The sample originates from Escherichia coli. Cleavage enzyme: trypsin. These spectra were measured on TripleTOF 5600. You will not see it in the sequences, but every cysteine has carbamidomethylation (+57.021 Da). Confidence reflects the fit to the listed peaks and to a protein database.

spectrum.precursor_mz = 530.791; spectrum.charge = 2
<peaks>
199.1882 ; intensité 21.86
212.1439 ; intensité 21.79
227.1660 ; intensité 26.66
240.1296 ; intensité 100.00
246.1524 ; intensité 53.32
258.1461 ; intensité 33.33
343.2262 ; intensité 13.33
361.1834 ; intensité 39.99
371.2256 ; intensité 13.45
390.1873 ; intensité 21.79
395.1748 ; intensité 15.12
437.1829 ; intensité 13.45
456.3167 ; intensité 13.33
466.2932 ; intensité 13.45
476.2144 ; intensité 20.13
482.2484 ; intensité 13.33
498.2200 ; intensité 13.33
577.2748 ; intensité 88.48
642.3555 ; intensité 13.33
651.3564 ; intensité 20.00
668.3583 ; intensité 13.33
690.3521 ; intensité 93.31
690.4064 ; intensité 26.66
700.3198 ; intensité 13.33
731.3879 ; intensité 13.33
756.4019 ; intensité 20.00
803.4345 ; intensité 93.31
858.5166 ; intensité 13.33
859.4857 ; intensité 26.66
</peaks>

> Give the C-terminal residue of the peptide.
Arginine (R)

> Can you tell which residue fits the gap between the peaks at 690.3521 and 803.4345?
The residue mass of leucine or isoleucine (L/I) is 113.0841, which matches the gap of 113.0824.

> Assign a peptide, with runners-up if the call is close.
1. GSLLLTDDAR, probability 0.99

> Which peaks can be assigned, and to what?
* 240.1296 = b3-H2O
* 246.1524 = y2
* 258.1461 = b3
* 361.1834 = y3
* 371.2256 = b4
* 466.2932 = b5-H2O
* 476.2144 = y4
* 690.3521 = y6
* 803.4345 = y7

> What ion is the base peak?
The peak at m/z 240.1296 is assigned to b3-H2O, which represents the first 3 residues (GSL), charge 1+ after loss of water.

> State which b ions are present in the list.
b3 and b4.

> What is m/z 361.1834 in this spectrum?
m/z 361.1834 is labelled y3, which refers to the last 3 residues (DAR), charge 1+.